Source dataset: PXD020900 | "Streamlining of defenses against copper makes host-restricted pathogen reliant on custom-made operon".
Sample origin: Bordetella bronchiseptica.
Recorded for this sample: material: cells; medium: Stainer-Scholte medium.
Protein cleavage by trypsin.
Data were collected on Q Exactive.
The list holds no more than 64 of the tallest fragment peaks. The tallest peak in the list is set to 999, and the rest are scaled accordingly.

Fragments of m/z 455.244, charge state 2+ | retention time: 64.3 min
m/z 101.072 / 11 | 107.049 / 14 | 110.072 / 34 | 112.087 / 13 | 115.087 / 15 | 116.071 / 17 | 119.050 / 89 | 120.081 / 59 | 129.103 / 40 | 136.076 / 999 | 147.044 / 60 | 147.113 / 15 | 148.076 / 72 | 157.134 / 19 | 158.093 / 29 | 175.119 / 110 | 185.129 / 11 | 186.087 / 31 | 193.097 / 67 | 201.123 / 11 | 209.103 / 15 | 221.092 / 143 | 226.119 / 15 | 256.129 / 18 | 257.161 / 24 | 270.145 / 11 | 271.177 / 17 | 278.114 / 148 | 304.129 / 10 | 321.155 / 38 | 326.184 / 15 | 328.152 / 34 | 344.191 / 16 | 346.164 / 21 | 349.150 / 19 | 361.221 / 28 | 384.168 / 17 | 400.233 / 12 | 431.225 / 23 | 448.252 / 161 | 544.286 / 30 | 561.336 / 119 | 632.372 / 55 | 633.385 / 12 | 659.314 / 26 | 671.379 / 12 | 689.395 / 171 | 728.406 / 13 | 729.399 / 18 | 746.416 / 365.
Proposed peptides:
- YGGALSSVR, confident
Explained intensity: 79%
Bonds covered: 7 of 8
From protein: Beta-ketoadipyl-CoA thiolase (BB2014, A0A0H3LL38)
Residues: 18-26
Measured neutral mass: 908.473 Da
Residues whose order the peaks leave open: S7-V8
Fragment matches:
175.12  y1
361.22  y3
448.25  y4
561.34  y5
632.37  y6
689.40  y7
746.42  y8
221.09  b2
278.11  b3
349.15  b4
158.09  y1-17
257.16  y2-17
344.19  y3-17
431.23  y4-17
671.38  y7-18
728.41  y8-18
193.10  a2
321.16  a4
157.13  AL-28 internal
185.13  AL internal
186.09  GGA internal
201.12  LS internal
112.09  R-17 immonium
136.08  Y immonium
Probable co-eluting peptide: HAHFVLDGSGPAR (3+), giving b2 209.10, b3 346.16, y4 400.23, y6 544.29, y7 659.31